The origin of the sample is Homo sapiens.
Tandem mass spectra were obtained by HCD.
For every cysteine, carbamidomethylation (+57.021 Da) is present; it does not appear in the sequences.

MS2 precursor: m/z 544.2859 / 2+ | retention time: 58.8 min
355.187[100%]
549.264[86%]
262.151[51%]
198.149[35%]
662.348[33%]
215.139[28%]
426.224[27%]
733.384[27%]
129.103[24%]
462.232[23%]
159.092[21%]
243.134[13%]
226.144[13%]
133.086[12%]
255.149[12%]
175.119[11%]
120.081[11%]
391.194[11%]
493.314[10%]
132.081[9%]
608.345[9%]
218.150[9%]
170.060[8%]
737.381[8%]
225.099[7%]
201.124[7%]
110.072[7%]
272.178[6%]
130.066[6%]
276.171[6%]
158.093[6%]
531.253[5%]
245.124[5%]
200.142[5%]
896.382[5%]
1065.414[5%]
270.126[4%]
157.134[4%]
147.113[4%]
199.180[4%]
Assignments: 175.119 y1 +R, 262.151 y2 +S, 391.194 y3 +Q[Deamidated], 462.232 y4 +A, 549.264 y5 +S, 662.348 y6 +L, 733.384 y7 +A, 158.093 y1-17, 245.124 y2-17, 531.253 y5-18, 608.345 b6-18
Plausible peptides:
1) PKEALSAQ[Deamidated]SR	85%
Elemental formula: C45H78N14O17
Precursor mass error: -8.9 ppm
Intensity explained: 39%
Backbone bonds with an ion: 7 of 9
Protein's organism: Homo sapiens
Precursor neutral mass: 1086.557 Da